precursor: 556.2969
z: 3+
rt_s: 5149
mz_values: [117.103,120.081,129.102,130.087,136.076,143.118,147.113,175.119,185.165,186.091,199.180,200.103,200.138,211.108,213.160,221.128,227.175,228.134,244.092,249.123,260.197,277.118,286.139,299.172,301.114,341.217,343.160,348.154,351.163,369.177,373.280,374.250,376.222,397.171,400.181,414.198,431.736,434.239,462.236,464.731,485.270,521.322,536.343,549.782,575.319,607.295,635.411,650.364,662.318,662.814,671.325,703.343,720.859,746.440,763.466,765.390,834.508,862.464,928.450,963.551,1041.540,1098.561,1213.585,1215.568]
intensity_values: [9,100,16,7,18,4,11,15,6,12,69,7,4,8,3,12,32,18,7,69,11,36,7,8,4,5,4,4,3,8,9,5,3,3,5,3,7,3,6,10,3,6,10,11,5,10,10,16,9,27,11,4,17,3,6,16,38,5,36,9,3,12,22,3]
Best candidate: IIVQDGIYDEFAKR, 99%
Molecular formula: C76H119N19O23 | Monoisotopic mass: 1665.8726 Da | Backbone bonds with an ion: 11 of 13 | Protein: Succinate-semialdehyde dehydrogenase (NEMVEDRAFT_v1g162370, A7RT61) | Position in protein: 298-311 | Stretches of unproven order: A12-K13
Peak assignments: y1 175.119, y3 374.250, y4 521.322, y5 650.364, y6 765.390, y7 928.450, y7²⁺ 464.731, y8 1041.540, y9 1098.561, y9²⁺ 549.782, y10 1213.585, y10²⁺ 607.295, y11²⁺ 671.325, y12²⁺ 720.859, b2 227.175, y11-H2O²⁺ 662.318, y11-NH3²⁺ 662.814, a2 199.180, int IV-CO 185.165, int AK 200.138, int IV 213.160, int VQ 228.134, int QD 244.092, int EF-CO 249.123, int EF 277.118, int DGI 286.139, int QDG 301.114, int IVQ 341.217, int VQD 343.160, int EFA 348.154, int VQDG 400.181, int QDGI 414.198, imm. F 120.081, imm. Y 136.076

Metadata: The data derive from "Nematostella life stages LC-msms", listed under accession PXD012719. Biological source: Nematostella vectensis. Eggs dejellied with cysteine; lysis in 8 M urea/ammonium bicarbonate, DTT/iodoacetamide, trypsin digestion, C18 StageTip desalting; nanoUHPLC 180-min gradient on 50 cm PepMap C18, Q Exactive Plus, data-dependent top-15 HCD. The peptides come from proteins digested with trypsin. Fragmentation used: HCD.